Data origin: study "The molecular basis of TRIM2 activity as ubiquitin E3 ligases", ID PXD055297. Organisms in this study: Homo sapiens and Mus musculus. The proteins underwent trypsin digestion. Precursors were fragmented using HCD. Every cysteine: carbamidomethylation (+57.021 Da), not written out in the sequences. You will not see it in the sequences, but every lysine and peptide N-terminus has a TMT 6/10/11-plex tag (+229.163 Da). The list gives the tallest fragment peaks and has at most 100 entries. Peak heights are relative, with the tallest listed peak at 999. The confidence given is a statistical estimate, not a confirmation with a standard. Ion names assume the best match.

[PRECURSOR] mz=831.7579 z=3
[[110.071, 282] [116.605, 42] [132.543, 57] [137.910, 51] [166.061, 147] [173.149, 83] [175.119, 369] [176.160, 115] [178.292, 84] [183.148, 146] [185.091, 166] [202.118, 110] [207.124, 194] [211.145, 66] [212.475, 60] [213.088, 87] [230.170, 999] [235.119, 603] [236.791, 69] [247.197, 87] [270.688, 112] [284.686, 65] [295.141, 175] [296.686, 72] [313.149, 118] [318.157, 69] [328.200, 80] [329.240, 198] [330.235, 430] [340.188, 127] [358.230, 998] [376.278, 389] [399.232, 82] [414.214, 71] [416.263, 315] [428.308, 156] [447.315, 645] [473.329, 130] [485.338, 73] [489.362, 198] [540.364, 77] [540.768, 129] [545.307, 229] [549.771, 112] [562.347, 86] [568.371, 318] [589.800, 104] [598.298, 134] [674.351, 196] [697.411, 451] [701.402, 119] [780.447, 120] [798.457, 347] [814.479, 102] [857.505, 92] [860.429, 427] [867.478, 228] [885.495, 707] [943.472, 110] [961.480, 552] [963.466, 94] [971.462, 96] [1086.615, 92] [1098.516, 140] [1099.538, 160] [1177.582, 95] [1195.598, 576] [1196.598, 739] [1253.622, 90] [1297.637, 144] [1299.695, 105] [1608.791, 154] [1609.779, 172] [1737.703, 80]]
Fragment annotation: 175.119 = y1 +R, 416.263 = y4 +AGL, 545.307 = y5 +E, 674.351 = y6 +E, 860.429 = y7 +W, 961.480 = y8 +T, 549.771 = y9^2+ +H, 1195.598 = y10 +P, 598.298 = y10^2+, 1608.791 = y14, 963.466 = y17^2+ +ETS, 358.230 = b1 +Q, 568.371 = b3 +PL, 697.411 = b4 +E, 798.457 = b5 +T, 885.495 = b6 +S, 328.200 = y3-17, 399.232 = y4-17, 943.472 = y8-18, 540.768 = y9-18^2+, 1177.582 = y10-18, 780.447 = b5-18, 867.478 = b6-18, 330.235 = a1, 540.364 = a3, 183.148 = internal-PL-28, 185.091 = internal-SP, 207.124 = internal-PH-28, 211.145 = internal-PL, 235.119 = internal-PH, 295.141 = internal-PSQ-18, 313.149 = internal-PSQ, 340.188 = internal-PLE, 110.071 = imm(H), 230.170 = intact tag, 1196.598 = y10 isotope
Best candidate: QPLETSPSQTPHTWEEAGLR
Assignment confidence: high, 99%
Modified residues: only the fixed ones | Elemental formula: C106[13C]4H170N29[15N]O36 | Calculated mass: 2492.2499 Da | Mass error: +0.8 ppm | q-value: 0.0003 | Order not fixed by the main ion series: P2-L3, P7-T10, A17-L19